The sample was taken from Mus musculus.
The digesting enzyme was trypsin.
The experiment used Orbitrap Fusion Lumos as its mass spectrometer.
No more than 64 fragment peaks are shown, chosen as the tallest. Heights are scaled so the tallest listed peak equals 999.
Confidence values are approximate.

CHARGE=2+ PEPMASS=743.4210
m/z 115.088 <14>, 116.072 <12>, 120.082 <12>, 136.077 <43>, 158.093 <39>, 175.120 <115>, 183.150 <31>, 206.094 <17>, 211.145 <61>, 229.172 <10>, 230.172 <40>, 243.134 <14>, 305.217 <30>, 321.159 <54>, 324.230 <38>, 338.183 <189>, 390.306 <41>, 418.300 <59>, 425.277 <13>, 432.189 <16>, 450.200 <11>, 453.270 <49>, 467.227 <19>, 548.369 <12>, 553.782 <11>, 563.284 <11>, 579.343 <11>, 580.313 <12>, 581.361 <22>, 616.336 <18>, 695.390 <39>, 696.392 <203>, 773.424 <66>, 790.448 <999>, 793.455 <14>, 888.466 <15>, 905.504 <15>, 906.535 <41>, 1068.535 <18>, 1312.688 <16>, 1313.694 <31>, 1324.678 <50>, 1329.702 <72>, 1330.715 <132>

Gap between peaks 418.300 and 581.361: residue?
Peak-to-peak difference 163.061; matches tyrosine (Y), residue mass 163.063.

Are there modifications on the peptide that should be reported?
Yes. To be listed: a TMTpro tag on the N-terminus.

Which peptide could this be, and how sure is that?
[+304.2071]-LYDPLLEYR, probability 99%

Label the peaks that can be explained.
136.077 Imm-Y | 158.093 y1-NH3 | 175.120 y1 | 183.150 PL-CO internal | 211.145 PL internal | 243.134 LE internal | 305.217 cleaved tag | 321.159 y2-NH3 | 324.230 PLL internal | 338.183 y2 | 390.306 a1 | 418.300 b1 | 450.200 y3-NH3 | 453.270 PLLE internal | 467.227 y3 | 563.284 y4-NH3 | 580.313 y4 | 581.361 b2 | 616.336 PLLEY internal | 696.392 b3 | 773.424 y6-NH3 | 790.448 y6 | 906.535 b5 | 1068.535 y8

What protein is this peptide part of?
Phosphatidylinositol-3,5-bisphosphate 3-phosphatase MTMR2 (Mtmr2, Q9Z2D1), residues 208 to 216 (other genes whose proteins hold it: 1).